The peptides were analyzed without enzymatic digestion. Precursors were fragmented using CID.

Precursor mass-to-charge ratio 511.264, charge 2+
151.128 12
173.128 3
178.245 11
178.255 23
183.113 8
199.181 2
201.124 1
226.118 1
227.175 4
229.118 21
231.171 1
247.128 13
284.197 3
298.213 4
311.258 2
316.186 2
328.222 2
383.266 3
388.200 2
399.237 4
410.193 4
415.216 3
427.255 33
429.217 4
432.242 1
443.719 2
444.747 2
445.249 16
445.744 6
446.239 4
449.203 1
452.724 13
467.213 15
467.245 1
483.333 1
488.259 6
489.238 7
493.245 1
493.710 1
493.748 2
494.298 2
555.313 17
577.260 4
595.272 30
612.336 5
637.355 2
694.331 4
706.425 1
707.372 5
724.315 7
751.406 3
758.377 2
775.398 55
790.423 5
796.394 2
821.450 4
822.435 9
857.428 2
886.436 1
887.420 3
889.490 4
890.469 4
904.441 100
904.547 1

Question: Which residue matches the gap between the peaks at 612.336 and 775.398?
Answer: The difference is 163.062, which corresponds to tyrosine (Y), residue mass 163.063.

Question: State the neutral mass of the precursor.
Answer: 1020.513 Da, calculated as (m/z − 1.00728) × 2.

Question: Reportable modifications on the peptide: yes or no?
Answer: Nope.

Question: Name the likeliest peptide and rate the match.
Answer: LLAEQGYEV
Reliability: 99%

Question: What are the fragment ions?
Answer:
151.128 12 none
173.128 3 none
178.245 11 none
178.255 23 none
183.113 8 none
199.181 2 a2
201.124 1 none
226.118 1 none
227.175 4 b2
229.118 21 y2-18
231.171 1 none
247.128 13 y2
284.197 3 none
298.213 4 b3
311.258 2 none
316.186 2 none
328.222 2 none
383.266 3 none
388.200 2 none
399.237 4 none
410.193 4 y3
415.216 3 none
427.255 33 b4
429.217 4 none
432.242 1 none
443.719 2 none
444.747 2 none
445.249 16 none
445.744 6 none
446.239 4 none
449.203 1 y4-18
452.724 13 none
467.213 15 y4
467.245 1 none
483.333 1 none
488.259 6 none
489.238 7 none
493.245 1 none
493.710 1 none
493.748 2 none
494.298 2 none
555.313 17 b5
577.260 4 y5-18
595.272 30 y5
612.336 5 b6
637.355 2 none
694.331 4 none
706.425 1 none
707.372 5 none
724.315 7 y6
751.406 3 none
758.377 2 b7-17
775.398 55 b7
790.423 5 none
796.394 2 none
821.450 4 none
822.435 9 none
857.428 2 none
886.436 1 b8-18
887.420 3 b8-17
889.490 4 none
890.469 4 none
904.441 100 b8
904.547 1 none